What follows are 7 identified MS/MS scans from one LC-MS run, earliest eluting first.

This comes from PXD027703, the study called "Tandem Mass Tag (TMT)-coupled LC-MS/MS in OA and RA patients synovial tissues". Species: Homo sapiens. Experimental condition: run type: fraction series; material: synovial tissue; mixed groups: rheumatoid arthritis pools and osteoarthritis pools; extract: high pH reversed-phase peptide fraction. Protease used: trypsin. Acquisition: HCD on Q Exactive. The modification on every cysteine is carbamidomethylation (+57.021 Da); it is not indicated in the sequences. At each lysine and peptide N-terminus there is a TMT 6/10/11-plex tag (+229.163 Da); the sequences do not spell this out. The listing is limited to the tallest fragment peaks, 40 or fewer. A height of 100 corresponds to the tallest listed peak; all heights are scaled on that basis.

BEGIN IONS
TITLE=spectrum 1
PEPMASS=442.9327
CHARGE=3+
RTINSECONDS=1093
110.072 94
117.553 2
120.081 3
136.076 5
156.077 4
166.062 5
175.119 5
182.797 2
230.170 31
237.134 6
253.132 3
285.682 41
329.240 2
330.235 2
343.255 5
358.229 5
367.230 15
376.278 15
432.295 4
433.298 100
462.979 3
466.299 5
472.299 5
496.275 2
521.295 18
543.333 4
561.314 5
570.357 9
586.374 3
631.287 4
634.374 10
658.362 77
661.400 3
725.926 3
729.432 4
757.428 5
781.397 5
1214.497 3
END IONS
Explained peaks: immonium H 110.072, tag ion 230.170, internal VH 237.134, y3++ 285.682, b1+ 343.255, y1+ 376.278, y2+ 433.298, b2+ 472.299, b3+ 543.333, y3+ 570.357, b4+ 658.362, a5+ 729.432, b5+ 757.428
Proposed peptide: LEADVHGK
Confidence: 99%

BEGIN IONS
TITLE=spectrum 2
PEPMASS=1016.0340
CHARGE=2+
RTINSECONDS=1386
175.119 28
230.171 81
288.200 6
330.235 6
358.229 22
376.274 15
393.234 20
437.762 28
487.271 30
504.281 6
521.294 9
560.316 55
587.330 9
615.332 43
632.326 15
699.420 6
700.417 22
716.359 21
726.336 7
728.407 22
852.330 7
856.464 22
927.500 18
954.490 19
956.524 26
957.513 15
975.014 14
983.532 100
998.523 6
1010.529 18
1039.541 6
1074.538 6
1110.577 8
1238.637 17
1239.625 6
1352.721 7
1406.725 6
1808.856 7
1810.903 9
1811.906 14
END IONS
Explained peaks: y1+ 175.119, tag ion 230.171, a1+ 330.235, b1+ 358.229, b2+ 487.271, y5+ 560.316, a3+ 587.330, b3+ 615.332, a4+ 700.417, b4+ 728.407, b5+ 856.464, b6+ 927.500, y9+ 956.524, prec-CH4SO++ 983.532, b7+ 1074.538
Proposed peptide: QEQIQAM[+15.9949]PLADSQAVR as its M+1 isotope
Confidence: 99%

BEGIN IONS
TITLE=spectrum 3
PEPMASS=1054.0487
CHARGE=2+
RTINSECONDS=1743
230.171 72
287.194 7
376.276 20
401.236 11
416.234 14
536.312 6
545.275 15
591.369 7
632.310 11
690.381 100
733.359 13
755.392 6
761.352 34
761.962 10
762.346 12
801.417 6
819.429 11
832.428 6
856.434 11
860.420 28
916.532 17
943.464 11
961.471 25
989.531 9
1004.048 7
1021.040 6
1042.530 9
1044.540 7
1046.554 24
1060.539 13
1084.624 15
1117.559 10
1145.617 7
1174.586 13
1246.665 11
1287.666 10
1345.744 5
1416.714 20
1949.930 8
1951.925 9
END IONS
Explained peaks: tag ion 230.171, b1+ 287.194, y1+ 376.276, b2+ 416.234, y2+ 536.312, b3+ 545.275, b4+ 632.310, y4+ 690.381, a5+ 733.359, b5+ 761.352, y5-H2O+ 801.417, y5+ 819.429, a6+ 832.428, b6+ 860.420, b7-H2O+ 943.464, b7+ 961.471, y7+ 989.531, b8-H2O+ 1042.530, prec-H2O++ 1044.540, y8+ 1046.554, b8+ 1060.539, b9+ 1117.559, y9+ 1145.617, b10+ 1174.586, y10+ 1246.665, b11+ 1287.666, y11+ 1345.744, b12+ 1416.714
Proposed peptide: GEESEVTVGGLEPGCK as its M+1 isotope
Confidence: 99%

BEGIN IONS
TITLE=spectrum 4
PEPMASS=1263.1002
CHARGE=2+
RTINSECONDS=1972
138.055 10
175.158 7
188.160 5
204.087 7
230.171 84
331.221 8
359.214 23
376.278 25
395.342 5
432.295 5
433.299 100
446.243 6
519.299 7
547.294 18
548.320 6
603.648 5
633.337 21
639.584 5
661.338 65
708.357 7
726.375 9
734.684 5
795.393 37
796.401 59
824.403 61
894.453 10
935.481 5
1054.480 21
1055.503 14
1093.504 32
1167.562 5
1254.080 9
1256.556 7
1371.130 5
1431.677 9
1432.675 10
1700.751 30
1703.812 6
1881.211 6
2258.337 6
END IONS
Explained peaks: tag ion 230.171, a1+ 331.221, b1+ 359.214, y1+ 376.278, y2+ 433.299, b2+ 446.243, a3+ 519.299, b3+ 547.294, y3+ 548.320, a4+ 633.337, b4+ 661.338, y4+ 708.357, y5+ 795.393, a5+ 796.401, b5+ 824.403, y6+ 894.453, y7+ 1054.480, b8+ 1093.504, y8+ 1167.562, prec-NH3++ 1254.080, b9+ 1256.556, y10+ 1431.677, y10+ iso1 1432.675, y13+ 1700.751
Proposed peptide: ESTNYPGDYTLCVSCDGK as its M+1 isotope
Confidence: 99%

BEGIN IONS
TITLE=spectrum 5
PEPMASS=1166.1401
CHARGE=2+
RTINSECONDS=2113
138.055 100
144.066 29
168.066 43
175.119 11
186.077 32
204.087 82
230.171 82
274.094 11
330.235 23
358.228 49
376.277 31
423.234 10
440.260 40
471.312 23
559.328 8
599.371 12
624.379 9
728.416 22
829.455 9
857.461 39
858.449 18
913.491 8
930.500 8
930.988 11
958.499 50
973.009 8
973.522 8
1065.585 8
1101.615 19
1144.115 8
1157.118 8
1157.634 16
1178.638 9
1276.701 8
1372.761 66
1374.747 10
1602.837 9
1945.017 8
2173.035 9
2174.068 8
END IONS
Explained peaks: y1+ 175.119, tag ion 230.171, a1+ 330.235, b1+ 358.228, y4-NH3+ 423.234, y4+ 440.260, b2+ 471.312, b3+ 599.371, y6+ 624.379, b4+ 728.416, a5+ 829.455, b5+ 857.461, b6+ 958.499, prec-NH3++ 1157.118, y12+ 1178.638, y14+ 1372.761, y16+ 1602.837
Proposed peptide: QLQEETPPGGPLTEALPPAR as its M+1 isotope
Confidence: 99%

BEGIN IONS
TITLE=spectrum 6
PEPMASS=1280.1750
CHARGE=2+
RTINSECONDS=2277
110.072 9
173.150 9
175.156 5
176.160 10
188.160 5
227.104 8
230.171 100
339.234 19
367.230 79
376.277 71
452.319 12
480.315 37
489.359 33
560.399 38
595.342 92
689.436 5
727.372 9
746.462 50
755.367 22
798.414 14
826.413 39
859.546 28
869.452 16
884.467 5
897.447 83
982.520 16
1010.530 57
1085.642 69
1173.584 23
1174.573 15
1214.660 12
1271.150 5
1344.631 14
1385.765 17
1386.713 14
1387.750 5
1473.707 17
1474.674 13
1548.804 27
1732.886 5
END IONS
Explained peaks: immonium H 110.072, internal EP 227.104, tag ion 230.171, a1+ 339.234, b1+ 367.230, y1+ 376.277, a2+ 452.319, b2+ 480.315, y2+ 489.359, y3+ 560.399, b3+ 595.342, y4+ 689.436, y5+ 746.462, b4+ 755.367, a5+ 798.414, b5+ 826.413, y6+ 859.546, a6+ 869.452, b6+ 897.447, y16++ 982.520, b7+ 1010.530, y8+ 1085.642, b8+ 1173.584, prec-NH3++ 1271.150, y11+ 1385.765, b11+ 1473.707, y12+ 1548.804
Proposed peptide: HIDCAAIYGNEPEIGEALK as its M+1 isotope
Confidence: 99%

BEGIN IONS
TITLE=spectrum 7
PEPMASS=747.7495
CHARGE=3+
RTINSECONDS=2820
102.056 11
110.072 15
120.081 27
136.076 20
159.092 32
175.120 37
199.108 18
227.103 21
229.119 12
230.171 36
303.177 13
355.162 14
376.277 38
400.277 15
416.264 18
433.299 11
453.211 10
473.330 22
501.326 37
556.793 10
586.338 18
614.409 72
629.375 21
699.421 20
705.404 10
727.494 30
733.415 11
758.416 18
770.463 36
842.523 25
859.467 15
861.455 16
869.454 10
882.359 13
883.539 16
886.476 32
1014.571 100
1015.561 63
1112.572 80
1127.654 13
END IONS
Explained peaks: immonium E 102.056, y1+ 175.120, internal PE-CO 199.108, internal PE 227.103, internal LD 229.119, tag ion 230.171, y2+ 303.177, internal PEQ 355.162, b2+ 400.277, y3+ 416.264, a3+ 473.330, b3+ 501.326, y9++ 556.793, b4+ 614.409, y5+ 629.375, b5+ 727.494, y6+ 758.416, b6+ 842.523, y7-NH3+ 869.454, y7+ 886.476, b8+ 1014.571, y9+ 1112.572, b9+ 1127.654
Proposed peptide: GLTLLDGDLPEQENVLQR as its M+2 isotope
Confidence: 99%